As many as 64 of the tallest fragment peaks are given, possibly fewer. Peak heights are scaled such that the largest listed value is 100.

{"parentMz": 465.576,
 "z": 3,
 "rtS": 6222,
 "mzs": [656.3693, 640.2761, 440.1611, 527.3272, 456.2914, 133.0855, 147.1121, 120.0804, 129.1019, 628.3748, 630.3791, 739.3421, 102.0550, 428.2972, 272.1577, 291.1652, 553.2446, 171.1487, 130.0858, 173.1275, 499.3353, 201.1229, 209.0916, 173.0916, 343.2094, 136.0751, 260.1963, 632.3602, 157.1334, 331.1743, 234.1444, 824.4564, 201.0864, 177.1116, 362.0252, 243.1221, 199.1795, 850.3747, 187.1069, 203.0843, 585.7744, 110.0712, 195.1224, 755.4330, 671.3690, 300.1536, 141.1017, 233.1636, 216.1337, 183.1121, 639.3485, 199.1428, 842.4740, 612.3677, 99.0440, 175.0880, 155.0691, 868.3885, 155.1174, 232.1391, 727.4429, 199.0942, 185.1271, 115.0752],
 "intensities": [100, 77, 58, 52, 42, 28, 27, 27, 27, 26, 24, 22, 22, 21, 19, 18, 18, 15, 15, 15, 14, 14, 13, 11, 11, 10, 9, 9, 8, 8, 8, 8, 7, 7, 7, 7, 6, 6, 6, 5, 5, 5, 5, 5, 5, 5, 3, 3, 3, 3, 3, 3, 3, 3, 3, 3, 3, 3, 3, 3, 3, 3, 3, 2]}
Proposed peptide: RVSIAEVSIC(mmts)GSK
Confidence: very high, 99%
Runners-up: none close
Calculated monoisotopic mass: 1393.7058 Da
Matched intensity: 78%
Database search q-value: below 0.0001
Observed mass: 1393.706 Da
Order not shown by the fragments: R1-S3
Peak assignments: 656.3693 (b6), 640.2761 (y6), 440.1611 (y4), 527.3272 (b5), 456.2914 (b4), 147.1121 (y1), 120.0804 (b2-NH3++), 129.1019 (y1-H2O), 628.3748 (a6), 739.3421 (y7), 102.0550 (imm. E), 428.2972 (a4), 272.1577 (internal-SIA), 291.1652 (y3), 553.2446 (y5), 130.0858 (y1-NH3), 173.1275 (internal-SI-CO), 499.3353 (a5), 201.1229 (internal-SI), 173.0916 (internal-AE-CO), 343.2094 (b3), 157.1334 (internal-IA-CO), 234.1444 (y2), 824.4564 (b8-H2O), 201.0864 (internal-AE), 850.3747 (y8-H2O), 187.1069 (internal-VS), 755.4330 (b7), 300.1536 (internal-AEV), 216.1337 (y2-H2O), 183.1121 (internal-SI-H2O), 639.3485 (b6-NH3), 842.4740 (b8), 868.3885 (y8), 727.4429 (a7), 185.1271 (internal-IA)

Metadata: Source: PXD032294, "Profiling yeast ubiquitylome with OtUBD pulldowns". The sample comes from Saccharomyces cerevisiae. Experimental condition: material: whole cell lysate, affinity pulldown eluate; medium: YPD; time: mid-exponential phase. Enzyme used for proteolysis: trypsin. The mass spectrometer used for acquisition was Q Exactive.